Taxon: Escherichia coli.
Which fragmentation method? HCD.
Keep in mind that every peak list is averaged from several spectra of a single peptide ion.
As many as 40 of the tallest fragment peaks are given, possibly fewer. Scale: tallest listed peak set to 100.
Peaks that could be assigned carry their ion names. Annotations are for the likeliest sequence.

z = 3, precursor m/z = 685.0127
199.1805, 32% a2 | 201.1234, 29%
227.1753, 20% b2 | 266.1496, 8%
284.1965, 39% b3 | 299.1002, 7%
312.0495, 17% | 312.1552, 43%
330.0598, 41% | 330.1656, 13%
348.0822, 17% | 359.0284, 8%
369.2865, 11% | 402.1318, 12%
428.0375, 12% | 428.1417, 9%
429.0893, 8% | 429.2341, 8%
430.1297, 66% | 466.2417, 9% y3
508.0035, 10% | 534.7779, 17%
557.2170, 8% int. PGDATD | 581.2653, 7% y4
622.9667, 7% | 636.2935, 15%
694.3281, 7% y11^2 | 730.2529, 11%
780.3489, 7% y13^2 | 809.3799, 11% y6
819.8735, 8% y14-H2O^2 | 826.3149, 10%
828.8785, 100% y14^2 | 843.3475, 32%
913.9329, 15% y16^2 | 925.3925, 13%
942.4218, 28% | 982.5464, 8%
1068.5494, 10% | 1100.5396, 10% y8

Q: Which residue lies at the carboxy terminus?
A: That is arginine (R).

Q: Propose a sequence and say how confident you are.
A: ILGLPGDATDYKLDDQYR - 99%

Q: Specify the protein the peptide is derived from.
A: Outer-membrane lipoprotein LolB (lolB, P61320), residues 139 to 156.

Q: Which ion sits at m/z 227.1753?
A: Peak at m/z 227.1753, assigned b2: the first 2 residues (IL), charge 1+.

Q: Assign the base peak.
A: Ion: y14^2. m/z: 828.8785. Corresponds to the last 14 residues (PGDATDYKLDDQYR), charge 2+.

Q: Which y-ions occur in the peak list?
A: y3, y4, y6, y8, y11, y13, y14 and y16.